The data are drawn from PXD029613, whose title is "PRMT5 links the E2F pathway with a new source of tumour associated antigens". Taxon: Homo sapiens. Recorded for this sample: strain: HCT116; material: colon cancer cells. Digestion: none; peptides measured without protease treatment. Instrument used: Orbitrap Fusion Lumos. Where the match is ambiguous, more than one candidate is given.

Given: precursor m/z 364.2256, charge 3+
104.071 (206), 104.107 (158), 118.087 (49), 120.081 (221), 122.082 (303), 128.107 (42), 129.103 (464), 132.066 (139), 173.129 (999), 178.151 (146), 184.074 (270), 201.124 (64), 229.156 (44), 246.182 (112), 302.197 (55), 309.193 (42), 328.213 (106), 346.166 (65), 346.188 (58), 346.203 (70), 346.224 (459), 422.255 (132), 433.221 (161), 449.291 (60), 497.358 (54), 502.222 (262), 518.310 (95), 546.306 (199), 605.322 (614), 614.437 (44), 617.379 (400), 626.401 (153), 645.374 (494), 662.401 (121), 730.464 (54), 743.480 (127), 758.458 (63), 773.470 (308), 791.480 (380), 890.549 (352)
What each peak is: y1 +V (118.087) | y2 +K (246.182) | y3^2+ +V (173.129) | y5 +RL (614.437) | y6 +E (743.480) | y7 +F (890.549) | b2 +SL (201.124) | y2-NH3 (229.156) | int FER (433.221) | int RLVK (497.358) | int LFER (546.306) | imm F (120.081)
Shortlist:
1) SLFERLVKV (confidence 99%)
Modified residues: none; Elemental formula: C51H87N13O13; Theoretical neutral mass: 1089.6546 Da; Error: +0.3 ppm; Intensity explained: 30%; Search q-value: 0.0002; Protein match: NFX1-type zinc finger-containing protein 1 (ZNFX1, Q9P2E3); Protein positions: 1054-1062; Taxon: Homo sapiens; Order not shown by the fragments: S1-L2, R5-L6